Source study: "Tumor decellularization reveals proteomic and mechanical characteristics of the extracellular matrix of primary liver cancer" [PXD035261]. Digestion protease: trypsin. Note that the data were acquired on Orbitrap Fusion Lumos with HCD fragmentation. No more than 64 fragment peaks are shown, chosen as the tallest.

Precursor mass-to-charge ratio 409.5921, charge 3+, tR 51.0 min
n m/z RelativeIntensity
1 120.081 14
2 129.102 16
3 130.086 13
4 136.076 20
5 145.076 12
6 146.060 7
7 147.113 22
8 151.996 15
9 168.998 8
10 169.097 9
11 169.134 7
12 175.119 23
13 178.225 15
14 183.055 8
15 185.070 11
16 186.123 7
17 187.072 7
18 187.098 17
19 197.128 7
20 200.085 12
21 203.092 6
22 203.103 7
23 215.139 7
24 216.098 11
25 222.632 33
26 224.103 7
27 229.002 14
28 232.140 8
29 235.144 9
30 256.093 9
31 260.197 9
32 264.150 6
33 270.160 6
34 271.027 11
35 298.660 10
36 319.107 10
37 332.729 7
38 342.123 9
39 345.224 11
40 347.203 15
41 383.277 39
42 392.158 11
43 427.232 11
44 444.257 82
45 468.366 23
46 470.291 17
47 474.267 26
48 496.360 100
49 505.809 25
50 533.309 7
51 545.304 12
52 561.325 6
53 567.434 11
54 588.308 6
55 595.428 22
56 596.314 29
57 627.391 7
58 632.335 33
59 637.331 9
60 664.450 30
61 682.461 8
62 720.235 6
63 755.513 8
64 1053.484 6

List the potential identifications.
RLLIVSTPTAR
Reliability: high

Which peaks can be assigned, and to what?
y1: 175.12
y4++: 222.63
y5-H2O++: 264.15
b6-H2O++: 332.73
y3: 347.20
b3: 383.28
y4-NH3: 427.23
y4: 444.26
a4: 468.37
b4: 496.36
y5: 545.30
a5: 567.43
b5: 595.43
y6: 632.34
b6-H2O: 664.45
b6: 682.46

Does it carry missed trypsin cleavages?
1 (after R1).

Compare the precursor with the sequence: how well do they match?
Theoretical m/z 409.5908; mass error +3.1 ppm.

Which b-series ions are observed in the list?
b3, b4, b5 and b6.

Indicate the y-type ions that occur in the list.
y1, y3, y4, y5 and y6.